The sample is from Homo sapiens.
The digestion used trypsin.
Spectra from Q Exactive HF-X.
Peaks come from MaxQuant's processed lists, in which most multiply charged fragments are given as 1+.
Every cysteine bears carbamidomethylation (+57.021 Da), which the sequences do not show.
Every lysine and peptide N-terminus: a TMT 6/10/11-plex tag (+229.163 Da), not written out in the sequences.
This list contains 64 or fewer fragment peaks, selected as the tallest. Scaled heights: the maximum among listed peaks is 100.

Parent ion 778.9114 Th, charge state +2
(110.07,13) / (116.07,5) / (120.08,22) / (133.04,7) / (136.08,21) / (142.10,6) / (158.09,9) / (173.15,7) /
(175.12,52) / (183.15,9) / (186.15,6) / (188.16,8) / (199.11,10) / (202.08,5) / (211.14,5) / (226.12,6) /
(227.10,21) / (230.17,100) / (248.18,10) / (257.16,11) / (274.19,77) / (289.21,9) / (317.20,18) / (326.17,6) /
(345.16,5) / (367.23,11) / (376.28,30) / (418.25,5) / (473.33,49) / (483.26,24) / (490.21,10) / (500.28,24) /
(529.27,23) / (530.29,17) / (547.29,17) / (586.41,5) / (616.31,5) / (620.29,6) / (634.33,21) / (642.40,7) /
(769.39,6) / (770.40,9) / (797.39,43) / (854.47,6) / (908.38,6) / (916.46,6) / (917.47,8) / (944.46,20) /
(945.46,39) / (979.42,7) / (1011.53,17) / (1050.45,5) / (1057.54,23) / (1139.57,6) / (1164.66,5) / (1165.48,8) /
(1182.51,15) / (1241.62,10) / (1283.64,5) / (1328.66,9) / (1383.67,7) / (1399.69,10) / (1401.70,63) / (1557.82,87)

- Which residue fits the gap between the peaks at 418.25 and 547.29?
  Observed difference: 129.04. Matching residue: glutamate (E). Residue mass: 129.04.

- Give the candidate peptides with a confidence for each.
  STESYFIPEVR [99%]

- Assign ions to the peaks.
  175.12 → y(1)
274.19 → y(2)
500.28 → y(4)
1139.57 → y(9)
317.20 → b(1)
418.25 → b(2)
547.29 → b(3)
634.33 → b(4)
797.39 → b(5)
944.46 → b(6)
1057.54 → b(7)
1283.64 → b(9)
158.09 → y(1)-NH3
257.16 → y(2)-NH3
483.26 → y(4)-NH3
616.31 → b(4)-H2O
289.21 → a(1)
769.39 → a(5)
916.46 → a(6)
770.40 → p-NH3 2+
326.17 → int. PEV
120.08 → immonium F
136.08 → immonium Y
230.17 → whole tag

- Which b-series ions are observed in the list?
  b1, b2, b3, b4, b5, b6, b7 and b9.

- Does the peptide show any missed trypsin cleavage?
  No, none.